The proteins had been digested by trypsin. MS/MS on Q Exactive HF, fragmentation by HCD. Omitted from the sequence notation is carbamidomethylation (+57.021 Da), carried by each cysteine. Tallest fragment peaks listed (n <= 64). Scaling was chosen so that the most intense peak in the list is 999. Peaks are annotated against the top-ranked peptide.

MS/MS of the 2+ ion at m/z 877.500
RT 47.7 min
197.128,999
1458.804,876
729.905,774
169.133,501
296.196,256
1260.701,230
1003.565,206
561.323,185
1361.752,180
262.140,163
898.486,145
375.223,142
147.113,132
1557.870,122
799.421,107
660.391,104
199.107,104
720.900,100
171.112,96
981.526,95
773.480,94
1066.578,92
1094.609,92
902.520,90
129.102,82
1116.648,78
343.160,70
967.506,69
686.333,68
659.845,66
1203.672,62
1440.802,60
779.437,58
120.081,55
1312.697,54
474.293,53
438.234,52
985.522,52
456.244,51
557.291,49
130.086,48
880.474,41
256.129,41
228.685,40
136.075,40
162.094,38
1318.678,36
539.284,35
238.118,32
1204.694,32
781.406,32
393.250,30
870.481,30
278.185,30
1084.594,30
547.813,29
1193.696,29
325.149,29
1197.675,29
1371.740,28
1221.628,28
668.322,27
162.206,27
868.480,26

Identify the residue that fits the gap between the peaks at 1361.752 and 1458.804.
That is a gap of 97.052, so it matches proline (P) (residue mass 97.053).

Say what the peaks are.
147.113 → y1
262.140 → y2
375.223 → y3
474.293 → y4
561.323 → y5
660.391 → y6
773.480 → y7
902.520 → y8
1003.565 → y9
1116.648 → y10
1203.672 → y11
1260.701 → y12
1361.752 → y13
1458.804 → y14
729.905 → y14 2+
1557.870 → y15
779.437 → y15 2+
197.128 → b2
296.196 → b3
393.250 → b4
981.526 → b10
1094.609 → b11
129.102 → y1-H2O
130.086 → y1-NH3
1440.802 → y14-H2O
720.900 → y14-H2O 2+
278.185 → b3-H2O
169.133 → a2
171.112 → internal-PT-CO
199.107 → internal-PT
238.118 → internal-PTG-H2O
256.129 → internal-PTG
343.160 → internal-PTGS
456.244 → internal-PTGSL
539.284 → internal-PVPTGS
557.291 → internal-PTGSLT

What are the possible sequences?
VPVPTGSLTELVSVLDK
Match confidence: very strong, 99%

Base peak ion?
m/z 197.128, ion b2, the first 2 residues (VP), charge 1+.

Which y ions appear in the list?
y1, y2, y3, y4, y5, y6, y7, y8, y9, y10, y11, y12, y13, y14 and y15.

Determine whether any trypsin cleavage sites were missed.
Missed cleavages: none.

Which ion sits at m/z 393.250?
Ion b4 is the peak at m/z 393.250: the first 4 residues (VPVP), charge 1+.